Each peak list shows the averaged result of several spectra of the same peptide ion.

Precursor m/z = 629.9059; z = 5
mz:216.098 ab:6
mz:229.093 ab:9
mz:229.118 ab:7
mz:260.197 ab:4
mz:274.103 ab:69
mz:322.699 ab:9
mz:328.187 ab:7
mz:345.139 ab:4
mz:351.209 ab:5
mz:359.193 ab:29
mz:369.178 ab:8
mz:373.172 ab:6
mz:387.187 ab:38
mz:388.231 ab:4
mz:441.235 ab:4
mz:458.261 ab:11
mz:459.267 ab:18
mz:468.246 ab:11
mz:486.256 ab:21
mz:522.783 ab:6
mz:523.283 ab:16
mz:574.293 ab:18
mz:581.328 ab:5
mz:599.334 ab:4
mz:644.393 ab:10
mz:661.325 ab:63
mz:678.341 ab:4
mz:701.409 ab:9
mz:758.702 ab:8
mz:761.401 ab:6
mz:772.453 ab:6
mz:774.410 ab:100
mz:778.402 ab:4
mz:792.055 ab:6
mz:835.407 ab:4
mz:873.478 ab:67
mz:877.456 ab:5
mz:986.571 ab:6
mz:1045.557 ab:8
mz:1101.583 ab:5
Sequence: NNSLSQEVQN(deam)AQHQREELERENNHLK
Chance of being right: 20%
Alternatives: NNSLSQEVQNAQHQREELEREN(deam)NHLK 15%; NNSLSQEVQNAQHQREELERENN(deam)HLK 15%; NN(deam)SLSQEVQNAQHQREELERENNHLK 5%
These differ only in where the modification sits.
Peak assignments under the best match: b2+ = 229.093 | y2+ = 260.197 | y6-NH3++ = 369.178 | y18+++ = 758.702 | y21+++ = 877.456

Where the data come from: Species of origin: Escherichia coli. Method used for fragmentation: HCD.